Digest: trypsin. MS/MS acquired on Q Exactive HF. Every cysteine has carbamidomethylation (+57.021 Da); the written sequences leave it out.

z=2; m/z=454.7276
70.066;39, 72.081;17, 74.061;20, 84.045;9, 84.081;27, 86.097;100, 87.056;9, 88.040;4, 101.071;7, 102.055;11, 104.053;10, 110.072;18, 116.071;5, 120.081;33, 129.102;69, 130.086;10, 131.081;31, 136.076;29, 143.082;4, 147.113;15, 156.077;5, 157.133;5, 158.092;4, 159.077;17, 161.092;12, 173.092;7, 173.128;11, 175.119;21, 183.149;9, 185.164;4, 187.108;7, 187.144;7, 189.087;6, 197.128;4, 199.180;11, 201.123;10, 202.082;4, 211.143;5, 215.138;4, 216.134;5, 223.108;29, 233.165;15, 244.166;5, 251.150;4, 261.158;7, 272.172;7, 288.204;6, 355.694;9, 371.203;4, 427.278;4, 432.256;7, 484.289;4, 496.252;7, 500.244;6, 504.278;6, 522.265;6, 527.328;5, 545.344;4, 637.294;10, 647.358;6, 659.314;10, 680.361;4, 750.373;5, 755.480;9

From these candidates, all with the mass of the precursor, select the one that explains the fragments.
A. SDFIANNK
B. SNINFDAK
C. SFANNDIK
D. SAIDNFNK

D, sequence SAIDNFNK. Ion types: b and y; matched: 2 for A, 2 for B, 1 for C and 6 for D.

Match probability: 0.99
Annotated peaks: 84.081 -> imm. K-NH3; 86.097 -> imm. L/I; 87.056 -> imm. N; 88.040 -> imm. D; 120.081 -> imm. F; 129.102 -> y1-H2O; 130.086 -> y1-NH3; 131.081 -> a2; 147.113 -> y1; 159.077 -> b2; 244.166 -> a3; 261.158 -> y2; 522.265 -> y4; 637.294 -> y5; 750.373 -> y6